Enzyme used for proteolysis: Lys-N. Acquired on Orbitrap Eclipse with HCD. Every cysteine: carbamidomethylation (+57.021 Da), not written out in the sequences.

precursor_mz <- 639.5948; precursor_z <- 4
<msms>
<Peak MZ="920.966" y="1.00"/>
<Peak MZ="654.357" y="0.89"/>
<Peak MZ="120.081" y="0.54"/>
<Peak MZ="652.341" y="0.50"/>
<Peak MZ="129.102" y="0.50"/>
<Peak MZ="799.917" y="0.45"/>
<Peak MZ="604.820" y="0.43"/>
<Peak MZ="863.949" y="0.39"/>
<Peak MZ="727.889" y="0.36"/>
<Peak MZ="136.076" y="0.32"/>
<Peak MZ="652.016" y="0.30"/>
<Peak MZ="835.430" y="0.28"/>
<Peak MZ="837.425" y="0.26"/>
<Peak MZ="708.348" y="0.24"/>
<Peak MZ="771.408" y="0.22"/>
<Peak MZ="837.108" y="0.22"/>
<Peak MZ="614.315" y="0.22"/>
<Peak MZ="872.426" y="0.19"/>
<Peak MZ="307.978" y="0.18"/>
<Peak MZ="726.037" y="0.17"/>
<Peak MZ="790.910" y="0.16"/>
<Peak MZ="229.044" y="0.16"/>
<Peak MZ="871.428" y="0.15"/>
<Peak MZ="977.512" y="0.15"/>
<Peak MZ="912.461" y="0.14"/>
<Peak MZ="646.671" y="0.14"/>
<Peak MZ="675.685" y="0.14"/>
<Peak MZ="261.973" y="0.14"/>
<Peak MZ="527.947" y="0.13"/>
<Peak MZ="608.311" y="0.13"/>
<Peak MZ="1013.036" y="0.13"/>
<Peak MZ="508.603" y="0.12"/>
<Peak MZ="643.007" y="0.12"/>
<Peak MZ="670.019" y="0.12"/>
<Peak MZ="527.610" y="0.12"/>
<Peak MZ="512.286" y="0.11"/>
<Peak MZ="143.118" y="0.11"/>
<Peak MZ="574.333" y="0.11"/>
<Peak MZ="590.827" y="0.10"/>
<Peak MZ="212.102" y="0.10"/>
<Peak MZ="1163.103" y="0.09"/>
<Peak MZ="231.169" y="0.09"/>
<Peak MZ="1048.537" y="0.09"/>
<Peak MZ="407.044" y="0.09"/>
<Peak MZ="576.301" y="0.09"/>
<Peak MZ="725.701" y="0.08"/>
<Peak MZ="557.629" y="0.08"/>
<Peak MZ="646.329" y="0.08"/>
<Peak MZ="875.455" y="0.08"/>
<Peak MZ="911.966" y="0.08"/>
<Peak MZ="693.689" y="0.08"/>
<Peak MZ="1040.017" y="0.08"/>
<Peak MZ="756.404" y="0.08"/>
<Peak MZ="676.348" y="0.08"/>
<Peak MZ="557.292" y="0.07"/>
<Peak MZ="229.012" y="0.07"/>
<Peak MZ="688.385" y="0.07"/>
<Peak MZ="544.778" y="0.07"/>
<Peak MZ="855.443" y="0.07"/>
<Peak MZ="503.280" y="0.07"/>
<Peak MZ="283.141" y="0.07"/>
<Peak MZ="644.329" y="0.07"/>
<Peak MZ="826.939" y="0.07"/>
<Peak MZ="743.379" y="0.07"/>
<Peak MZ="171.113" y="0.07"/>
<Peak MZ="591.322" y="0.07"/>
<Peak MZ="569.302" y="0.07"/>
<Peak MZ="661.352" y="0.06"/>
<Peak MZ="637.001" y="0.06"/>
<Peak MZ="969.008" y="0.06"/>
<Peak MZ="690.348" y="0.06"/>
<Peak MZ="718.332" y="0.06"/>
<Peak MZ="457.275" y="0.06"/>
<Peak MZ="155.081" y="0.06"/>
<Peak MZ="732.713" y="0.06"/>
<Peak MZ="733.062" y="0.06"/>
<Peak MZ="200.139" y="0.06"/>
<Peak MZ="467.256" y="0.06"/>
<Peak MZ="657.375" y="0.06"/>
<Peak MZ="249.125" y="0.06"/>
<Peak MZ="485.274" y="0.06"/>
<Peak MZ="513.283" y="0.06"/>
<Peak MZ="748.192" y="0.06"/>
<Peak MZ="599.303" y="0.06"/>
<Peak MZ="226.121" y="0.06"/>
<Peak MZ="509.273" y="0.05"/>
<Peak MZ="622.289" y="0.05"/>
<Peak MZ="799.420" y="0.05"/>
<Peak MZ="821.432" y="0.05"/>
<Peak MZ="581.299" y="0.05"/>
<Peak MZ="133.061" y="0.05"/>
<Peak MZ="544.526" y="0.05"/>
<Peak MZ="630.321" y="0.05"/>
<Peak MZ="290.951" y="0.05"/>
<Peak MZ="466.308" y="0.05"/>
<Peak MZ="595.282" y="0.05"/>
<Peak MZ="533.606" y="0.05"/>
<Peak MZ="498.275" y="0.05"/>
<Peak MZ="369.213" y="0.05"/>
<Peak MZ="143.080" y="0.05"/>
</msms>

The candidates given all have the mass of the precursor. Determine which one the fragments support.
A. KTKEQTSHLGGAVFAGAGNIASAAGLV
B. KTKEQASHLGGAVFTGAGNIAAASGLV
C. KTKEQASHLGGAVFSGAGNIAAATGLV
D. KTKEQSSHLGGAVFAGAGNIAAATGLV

KTKEQASHLGGAVFSGAGNIAAATGLV, candidate C. Matched b and y ions by option: 3 for A, 7 for B, 21 for C and 16 for D.

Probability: 99%
Peak annotations: imm F (120.08), AA internal (143.08), b3-NH3²⁺ (171.11), y2 (231.17), b9-H2O²⁺ (503.28), b9²⁺ (512.29), b16³⁺ (533.61), b17³⁺ (557.29), b17³⁺ M+1 (557.63), b11²⁺ (569.30), b18³⁺ (576.30), b12²⁺ (604.82), b19³⁺ (614.32), b20³⁺ (652.02), b13²⁺ (654.36), b21³⁺ (675.69), b14²⁺ (727.89), b15²⁺ (771.41), b16-H2O²⁺ (790.91), b16²⁺ (799.92), b17²⁺ (835.43), b18-NH3²⁺ (855.44), b18²⁺ (863.95), b19-H2O²⁺ (911.97), b19-NH3²⁺ (912.46), b19²⁺ (920.97), b20-NH3²⁺ (969.01), b20²⁺ (977.51), b21²⁺ (1013.04), b22-NH3²⁺ (1040.02), b22²⁺ (1048.54), b25²⁺ (1163.10)